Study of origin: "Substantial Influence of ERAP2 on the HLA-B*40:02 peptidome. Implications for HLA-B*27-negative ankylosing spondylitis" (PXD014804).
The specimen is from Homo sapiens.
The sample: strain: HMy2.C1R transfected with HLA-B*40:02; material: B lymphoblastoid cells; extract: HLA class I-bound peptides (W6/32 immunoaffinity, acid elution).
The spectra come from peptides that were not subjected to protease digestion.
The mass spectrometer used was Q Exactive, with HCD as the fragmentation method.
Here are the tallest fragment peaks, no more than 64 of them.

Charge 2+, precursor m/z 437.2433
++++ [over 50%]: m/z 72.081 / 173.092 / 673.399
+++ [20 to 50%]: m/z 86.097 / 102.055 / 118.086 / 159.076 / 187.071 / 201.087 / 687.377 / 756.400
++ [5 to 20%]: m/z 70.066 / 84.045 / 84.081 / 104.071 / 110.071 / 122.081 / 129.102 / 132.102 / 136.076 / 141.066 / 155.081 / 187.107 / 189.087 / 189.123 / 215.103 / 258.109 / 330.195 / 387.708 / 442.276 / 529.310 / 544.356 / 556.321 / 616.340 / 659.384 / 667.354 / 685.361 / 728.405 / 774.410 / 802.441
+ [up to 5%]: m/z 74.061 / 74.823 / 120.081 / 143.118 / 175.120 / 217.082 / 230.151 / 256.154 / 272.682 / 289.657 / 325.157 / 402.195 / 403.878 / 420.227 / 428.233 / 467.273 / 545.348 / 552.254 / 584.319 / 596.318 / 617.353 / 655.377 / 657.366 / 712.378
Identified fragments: y1 = 118.086, y2 = 189.123, y7 = 673.399, y8 = 802.441, b2 = 201.087, b3 = 258.109, b6 = 584.319, b7 = 685.361, b8 = 756.400, b7-H2O = 667.354, a2 = 173.092, a6 = 556.321, a7 = 657.366, a8 = 728.405, parent-H2O^2+ = 428.233, int. EG-CO = 159.076, int. EG = 187.071, imm. V = 72.081, imm. T = 74.061, imm. E-H2O = 84.045, imm. E = 102.055
Proposed peptide: AEGARVTAV (prob. 0.99)
Formula: C36H64N12O13
Calculated mass: 872.4716 Da
Error: +0.5 ppm
Matched intensity: 61%
Cleavages seen: 6 of 8
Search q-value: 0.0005
Protein: M-phase phosphoprotein 8 (MPHOSPH8, Q99549)
Location: 5-13
Protein's organism: Homo sapiens